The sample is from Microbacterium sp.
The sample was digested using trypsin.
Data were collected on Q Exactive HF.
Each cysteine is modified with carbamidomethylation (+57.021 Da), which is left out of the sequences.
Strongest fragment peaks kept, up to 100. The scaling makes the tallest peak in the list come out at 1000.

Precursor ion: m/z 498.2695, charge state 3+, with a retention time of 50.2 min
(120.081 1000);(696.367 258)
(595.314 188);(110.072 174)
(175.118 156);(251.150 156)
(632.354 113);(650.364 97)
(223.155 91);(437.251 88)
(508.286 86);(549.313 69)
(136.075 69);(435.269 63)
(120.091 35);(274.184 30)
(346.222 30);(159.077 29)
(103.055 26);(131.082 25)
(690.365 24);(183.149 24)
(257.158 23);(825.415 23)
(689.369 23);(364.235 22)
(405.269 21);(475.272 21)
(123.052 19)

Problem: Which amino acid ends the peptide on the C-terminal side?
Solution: Arginine (R)

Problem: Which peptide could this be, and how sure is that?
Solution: HLLANTFTSAYVR
Reliability: firm, 99%
Other contenders: none

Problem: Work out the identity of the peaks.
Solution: 175.118 is y1, 274.184 is y2, 437.251 is y3, 508.286 is y4, 595.314 is y5, 696.367 is y6, 251.150 is b2, 364.235 is b3, 435.269 is b4, 549.313 is b5, 650.364 is b6, 257.158 is y2-17, 825.415 is y7-18, 346.222 is b3-18, 632.354 is b6-18, 223.155 is a2, 131.082 is internal SA-28, 159.077 is internal SA, 110.072 is imm(H), 120.081 is imm(F), 136.075 is imm(Y)

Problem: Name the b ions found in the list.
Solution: b2, b3, b4, b5 and b6.

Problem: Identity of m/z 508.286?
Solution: It is y4 at m/z 508.286: the last 4 residues (AYVR), charge 1+.

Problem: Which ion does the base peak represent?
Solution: m/z 120.081 is labelled imm(F), which refers to the immonium ion of phenylalanine.

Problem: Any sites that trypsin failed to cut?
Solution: No missed sites.